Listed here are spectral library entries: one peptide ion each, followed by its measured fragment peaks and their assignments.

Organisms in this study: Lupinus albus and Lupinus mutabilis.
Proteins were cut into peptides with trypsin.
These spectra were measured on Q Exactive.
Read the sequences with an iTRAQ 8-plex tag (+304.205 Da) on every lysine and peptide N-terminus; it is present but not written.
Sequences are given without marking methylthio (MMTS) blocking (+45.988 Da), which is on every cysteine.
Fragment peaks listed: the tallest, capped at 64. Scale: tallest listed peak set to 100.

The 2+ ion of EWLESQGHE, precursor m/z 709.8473
102.064 (9) 130.086 (17) 133.063 (29)
136.078 (16) 139.089 (9) 141.098 (24)
143.106 (42) 145.106 (59) 147.113 (33)
149.119 (10) 159.099 (20) 161.113 (18)
163.111 (24) 167.097 (24) 175.122 (30)
188.127 (12) 195.091 (26) 201.184 (100)
203.185 (33) 205.193 (19) 219.196 (62)
221.191 (22) 223.203 (12) 244.095 (74)
267.111 (9)[y2-H2O] 285.122 (60)[y2] 289.089 (27)
294.184 (35) 306.111 (30) 342.143 (36)[y3]
362.234 (16) 376.250 (10) 405.219 (21)
417.154 (24) 422.244 (10) 434.256 (76)[b1]
451.316 (37) 537.268 (13) 557.234 (18)[y5]
592.341 (13)[a2] 613.810 (9) 620.336 (40)[b2]
622.333 (22) 636.318 (13)[b8(2+)] 645.345 (9)
660.400 (17) 686.274 (12)[y6] 688.899 (16)
700.834 (24)[parent-H2O(2+)] 733.419 (30)[b3] 799.357 (9)[y7]
851.410 (9) 862.460 (38)[b4] 887.491 (9)
931.486 (10)[b5-H2O] 949.494 (16)[b5] 965.496 (11)
985.437 (14)[y8] 1077.555 (20)[b6] 1111.602 (52)
1116.577 (29)[b7-H2O] 1134.576 (46)[b7] 1271.696 (16)
1275.665 (13)
Estimated probability: 0.99